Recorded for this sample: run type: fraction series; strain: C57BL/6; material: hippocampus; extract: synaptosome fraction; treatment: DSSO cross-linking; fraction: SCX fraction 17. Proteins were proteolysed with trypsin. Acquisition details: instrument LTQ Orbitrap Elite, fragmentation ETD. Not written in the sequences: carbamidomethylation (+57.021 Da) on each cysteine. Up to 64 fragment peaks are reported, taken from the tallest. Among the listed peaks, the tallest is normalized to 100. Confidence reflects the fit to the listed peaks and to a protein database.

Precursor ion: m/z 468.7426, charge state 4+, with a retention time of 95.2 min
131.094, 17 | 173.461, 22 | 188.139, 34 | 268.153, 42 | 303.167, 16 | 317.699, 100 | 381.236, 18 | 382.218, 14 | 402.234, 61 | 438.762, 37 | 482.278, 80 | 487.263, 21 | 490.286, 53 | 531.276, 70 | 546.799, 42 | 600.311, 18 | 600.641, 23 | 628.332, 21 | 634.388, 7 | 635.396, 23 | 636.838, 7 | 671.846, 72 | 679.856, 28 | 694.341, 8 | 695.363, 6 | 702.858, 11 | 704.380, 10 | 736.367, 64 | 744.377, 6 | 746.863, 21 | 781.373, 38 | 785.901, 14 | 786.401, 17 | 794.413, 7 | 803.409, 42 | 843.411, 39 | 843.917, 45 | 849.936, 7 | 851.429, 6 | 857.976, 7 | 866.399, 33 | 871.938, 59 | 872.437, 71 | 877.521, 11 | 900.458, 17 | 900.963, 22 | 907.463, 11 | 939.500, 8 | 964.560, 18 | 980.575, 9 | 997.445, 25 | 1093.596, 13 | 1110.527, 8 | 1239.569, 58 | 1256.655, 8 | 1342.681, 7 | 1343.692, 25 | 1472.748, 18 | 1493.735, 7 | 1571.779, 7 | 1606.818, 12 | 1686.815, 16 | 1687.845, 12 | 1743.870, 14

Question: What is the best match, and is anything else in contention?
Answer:
1. GLDVESYESLERPLHK [99%]

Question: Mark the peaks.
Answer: 131.094: z1; 268.153: z2; 381.236: z3; 634.388: z5; 317.699: z5^2+; 382.218: z6^2+; 438.762: z7^2+; 482.278: z8^2+; 546.799: z9^2+; 628.332: z10^2+; 1342.681: z11; 671.846: z11^2+; 736.367: z12^2+; 785.901: z13^2+; 843.411: z14^2+; 600.311: z15^3+; 188.139: c2; 303.167: c3; 402.234: c4; 531.276: c5; 781.373: c7; 997.445: c9; 1110.527: c10; 1239.569: c11; 746.863: c13^2+; 803.409: c14^2+; 871.938: c15^2+; 635.396: z5+1; 877.521: z7+1; 964.560: z8+1; 1093.596: z9+1; 1256.655: z10+1; 1343.692: z11+1; 600.641: z15^3+ 13C; 786.401: z13^2+ 13C; 843.917: z14^2+ 13C; 872.437: c15^2+ 13C

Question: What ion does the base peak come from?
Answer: m/z 317.699 corresponds to z5^2+, i.e. the last 5 residues (RPLHK), charge 2+.

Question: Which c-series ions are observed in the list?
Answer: c2, c3, c4, c5, c7, c9, c10, c11, c13, c14 and c15.

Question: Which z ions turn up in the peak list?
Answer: z1, z2, z3, z5, z6, z7, z8, z9, z10, z11, z12, z13, z14 and z15.

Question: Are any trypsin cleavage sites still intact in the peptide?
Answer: Missed sites: 0.